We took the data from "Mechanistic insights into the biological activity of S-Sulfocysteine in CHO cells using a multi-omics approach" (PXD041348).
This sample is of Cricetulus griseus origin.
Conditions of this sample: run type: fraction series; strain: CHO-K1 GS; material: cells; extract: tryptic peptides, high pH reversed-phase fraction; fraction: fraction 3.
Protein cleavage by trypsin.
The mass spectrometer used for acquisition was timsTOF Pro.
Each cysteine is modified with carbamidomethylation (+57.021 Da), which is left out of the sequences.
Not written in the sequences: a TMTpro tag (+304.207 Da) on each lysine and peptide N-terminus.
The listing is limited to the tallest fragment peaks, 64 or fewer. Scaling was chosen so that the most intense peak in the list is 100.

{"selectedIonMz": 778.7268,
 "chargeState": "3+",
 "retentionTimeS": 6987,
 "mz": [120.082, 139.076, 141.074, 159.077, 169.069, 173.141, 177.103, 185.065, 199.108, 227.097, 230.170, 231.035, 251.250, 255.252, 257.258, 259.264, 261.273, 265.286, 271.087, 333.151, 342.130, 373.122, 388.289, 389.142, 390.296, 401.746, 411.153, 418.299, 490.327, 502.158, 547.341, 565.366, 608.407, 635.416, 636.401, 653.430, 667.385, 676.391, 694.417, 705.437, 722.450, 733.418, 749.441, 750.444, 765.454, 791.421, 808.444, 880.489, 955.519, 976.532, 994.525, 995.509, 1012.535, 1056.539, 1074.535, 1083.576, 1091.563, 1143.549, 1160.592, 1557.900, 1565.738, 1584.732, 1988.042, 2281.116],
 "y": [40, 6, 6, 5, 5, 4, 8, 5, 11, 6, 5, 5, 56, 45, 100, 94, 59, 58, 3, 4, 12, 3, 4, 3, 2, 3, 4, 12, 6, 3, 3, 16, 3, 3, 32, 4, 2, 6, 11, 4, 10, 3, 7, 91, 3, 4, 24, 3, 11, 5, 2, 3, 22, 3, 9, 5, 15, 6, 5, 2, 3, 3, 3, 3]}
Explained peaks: 120.082 is immonium F; 342.130 is internal-PED; 390.296 is a1; 418.299 is b1; 502.158 is internal-PEDC; 565.366 is b2; 608.407 is a3; 636.401 is b3; 676.391 is internal-GKGE; 694.417 is internal-GFGK; 722.450 is a4; 733.418 is b4-NH3; 750.444 is b4; 791.421 is y5-NH3; 808.444 is y5; 955.519 is y6; 976.532 is b6; 994.525 is y7-H2O; 995.509 is y7-NH3; 1012.535 is y7; 1074.535 is b7-NH3; 1083.576 is y8; 1091.563 is b7; 1565.738 is b12-H2O; 1584.732 is y12
Best hit: IFANPEDCAGFGKGEN (prob. 99%)
Mods: only the fixed ones; Bonds covered: 10 of 15; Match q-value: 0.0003; Neutral mass: 2333.159 Da; Peptide ends: one end was not made by the enzyme; Order not fixed by the main ion series: P5-E6, G12-N16